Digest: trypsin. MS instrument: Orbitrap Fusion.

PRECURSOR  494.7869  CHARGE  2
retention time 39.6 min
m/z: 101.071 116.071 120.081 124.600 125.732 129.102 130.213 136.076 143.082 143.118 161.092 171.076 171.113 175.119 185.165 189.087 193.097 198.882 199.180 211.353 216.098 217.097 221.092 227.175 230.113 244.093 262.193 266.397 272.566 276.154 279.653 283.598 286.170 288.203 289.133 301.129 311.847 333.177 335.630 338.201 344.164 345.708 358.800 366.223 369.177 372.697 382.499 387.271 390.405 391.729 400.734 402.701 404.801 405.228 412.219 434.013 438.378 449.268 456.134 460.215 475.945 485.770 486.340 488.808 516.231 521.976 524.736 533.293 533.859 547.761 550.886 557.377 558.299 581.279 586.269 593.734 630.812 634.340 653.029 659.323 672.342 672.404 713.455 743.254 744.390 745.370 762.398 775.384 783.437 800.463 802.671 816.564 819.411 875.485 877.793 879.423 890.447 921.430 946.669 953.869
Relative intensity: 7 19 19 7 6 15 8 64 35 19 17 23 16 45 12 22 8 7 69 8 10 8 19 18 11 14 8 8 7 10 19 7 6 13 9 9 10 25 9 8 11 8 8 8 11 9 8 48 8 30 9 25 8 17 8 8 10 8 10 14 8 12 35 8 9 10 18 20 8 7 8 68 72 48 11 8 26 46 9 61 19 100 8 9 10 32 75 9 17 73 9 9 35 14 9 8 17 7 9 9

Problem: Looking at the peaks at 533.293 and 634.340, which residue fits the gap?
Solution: Peak-to-peak difference 101.047; matches threonine (T), residue mass 101.048.

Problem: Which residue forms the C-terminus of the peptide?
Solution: Residue: lysine (K).

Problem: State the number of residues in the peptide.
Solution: The peptide is 9 residues long.

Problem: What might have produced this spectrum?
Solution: LLQTTVGEK
Estimated probability: 0.99

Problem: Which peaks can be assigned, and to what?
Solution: 101.07 [immonium Q]; 129.10 [y1-H2O]; 199.18 [a2]; 227.18 [b2]; 276.15 [y2]; 333.18 [y3]; 372.70 [y7-H2O(2+)]; 533.29 [y5]; 634.34 [y6]; 744.39 [y7-H2O]; 745.37 [y7-NH3]; 762.40 [y7]; 875.49 [y8]
Probable second peptide in the scan: STQDAVVIR (2+), giving 175.12 [y1]; 189.09 [b2]; 288.20 [y2]; 387.27 [y3]; 486.34 [y4]; 557.38 [y5]; 672.40 [y6]; 800.46 [y7]